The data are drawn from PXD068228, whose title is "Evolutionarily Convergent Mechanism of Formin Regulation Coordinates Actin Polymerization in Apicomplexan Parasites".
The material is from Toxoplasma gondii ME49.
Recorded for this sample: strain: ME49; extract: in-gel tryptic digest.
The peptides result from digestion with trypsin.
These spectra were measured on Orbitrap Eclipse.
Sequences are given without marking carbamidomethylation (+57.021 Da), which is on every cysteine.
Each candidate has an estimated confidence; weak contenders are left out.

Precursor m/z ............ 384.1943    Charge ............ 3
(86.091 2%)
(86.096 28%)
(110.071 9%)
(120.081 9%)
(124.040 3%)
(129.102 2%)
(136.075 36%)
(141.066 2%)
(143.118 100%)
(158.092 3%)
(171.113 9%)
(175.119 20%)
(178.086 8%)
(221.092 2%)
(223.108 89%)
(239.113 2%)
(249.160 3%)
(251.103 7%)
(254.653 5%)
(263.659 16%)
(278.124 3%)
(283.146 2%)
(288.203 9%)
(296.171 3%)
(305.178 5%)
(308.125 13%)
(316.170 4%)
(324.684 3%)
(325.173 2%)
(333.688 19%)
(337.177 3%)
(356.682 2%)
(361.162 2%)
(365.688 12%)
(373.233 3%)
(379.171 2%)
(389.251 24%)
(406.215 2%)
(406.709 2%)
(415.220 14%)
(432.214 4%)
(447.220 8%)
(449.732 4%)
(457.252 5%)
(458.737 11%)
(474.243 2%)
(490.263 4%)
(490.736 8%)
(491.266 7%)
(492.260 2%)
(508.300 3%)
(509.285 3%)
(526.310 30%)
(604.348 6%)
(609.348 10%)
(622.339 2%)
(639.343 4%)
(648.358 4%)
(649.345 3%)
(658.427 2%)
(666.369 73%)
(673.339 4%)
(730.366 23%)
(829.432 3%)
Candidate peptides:
1. GISYGM(+15.99)HTIR (firm)
Intensity explained: 84%
Cleavages seen: 8 of 9
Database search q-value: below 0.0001
Protein: 2-oxoisovalerate dehydrogenase subunit alpha (TGME49_239490, S8GG59)
Protein positions: 410-419
Protein's organism: Toxoplasma gondii
Neutral mass: 1149.561 Da
Residues whose order the peaks leave open: G1-I2
What each peak is: 86.096 is imm(L/I), 110.071 is imm(H), 136.075 is imm(Y), 143.118 is a2, 158.092 is y1-NH3, 171.113 is b2, 175.119 is y1, 221.092 is YG internal, 223.108 is SY-CO internal, 239.113 is HT internal, 251.103 is SY internal, 254.653 is y4-H2O(2+), 263.659 is y4(2+), 288.203 is y2, 305.178 is y5-CH4SO(2+), 308.125 is SYG internal, 333.688 is y6-CH4SO(2+), 337.177 is y5(2+), 356.682 is y6-H2O(2+), 365.688 is y6(2+), 389.251 is y3, 415.220 is y7-CH4SO(2+), 447.220 is y7(2+), 458.737 is y8-CH4SO(2+), 490.736 is y8(2+), 508.300 is y4-H2O, 509.285 is y4-NH3, 526.310 is y4, 609.348 is y5-CH4SO, 666.369 is y6-CH4SO, 730.366 is y6, 829.432 is y7-CH4SO